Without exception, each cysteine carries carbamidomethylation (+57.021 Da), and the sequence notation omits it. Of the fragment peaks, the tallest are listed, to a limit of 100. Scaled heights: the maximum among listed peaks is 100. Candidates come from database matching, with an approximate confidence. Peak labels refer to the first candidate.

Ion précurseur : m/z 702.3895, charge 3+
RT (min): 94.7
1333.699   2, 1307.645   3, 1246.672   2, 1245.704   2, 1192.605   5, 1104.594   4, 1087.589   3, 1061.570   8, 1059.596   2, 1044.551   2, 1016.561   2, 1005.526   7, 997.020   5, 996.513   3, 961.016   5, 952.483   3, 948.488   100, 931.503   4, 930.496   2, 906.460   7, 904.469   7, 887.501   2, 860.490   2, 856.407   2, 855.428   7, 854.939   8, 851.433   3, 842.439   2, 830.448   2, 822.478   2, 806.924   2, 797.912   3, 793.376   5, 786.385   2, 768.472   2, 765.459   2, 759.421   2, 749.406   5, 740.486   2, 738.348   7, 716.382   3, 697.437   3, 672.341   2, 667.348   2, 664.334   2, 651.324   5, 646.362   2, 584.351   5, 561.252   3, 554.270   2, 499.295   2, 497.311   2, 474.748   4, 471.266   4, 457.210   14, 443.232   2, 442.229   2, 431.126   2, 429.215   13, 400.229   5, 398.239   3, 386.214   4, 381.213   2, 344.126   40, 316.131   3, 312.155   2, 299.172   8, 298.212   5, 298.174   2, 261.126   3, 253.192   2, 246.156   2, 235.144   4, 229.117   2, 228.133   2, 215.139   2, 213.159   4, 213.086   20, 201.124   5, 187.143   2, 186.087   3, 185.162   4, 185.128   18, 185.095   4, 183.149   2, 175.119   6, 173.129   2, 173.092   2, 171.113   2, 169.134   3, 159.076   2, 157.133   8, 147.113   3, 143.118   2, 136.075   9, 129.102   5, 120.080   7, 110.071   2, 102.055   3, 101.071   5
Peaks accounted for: 175.12 y1 +R, 400.23 y3 +PQ, 471.27 y4 +A, 584.35 y5 +L, 697.44 y6 +I, 860.49 y7 +Y, 1245.70 y11, 716.38 y13(2+) +AD, 797.91 y14(2+) +Y, 854.94 y15(2+) +N, 904.47 y16(2+) +V, 961.02 y17(2+) +L, 185.13 b2 +IA, 298.21 b3 +L, 842.44 b8-H2O, 157.13 a2, 101.07 Imm-Q, 102.06 Imm-E, 136.08 Imm-Y
Suggested sequence: IALVNYADGEKAYILAPQR
Estimated probability: 0.99
PTMs: none
Formula: C96H153N25O28
Theoretical neutral mass: 2104.1317 Da
Matched intensity: 20%
Observed mass: 2104.147 Da
Peptide ends: one end was not made by the enzyme

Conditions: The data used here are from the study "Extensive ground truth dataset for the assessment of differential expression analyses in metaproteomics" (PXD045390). Cleaved with trypsin. Setup: Orbitrap Exploris 480, HCD.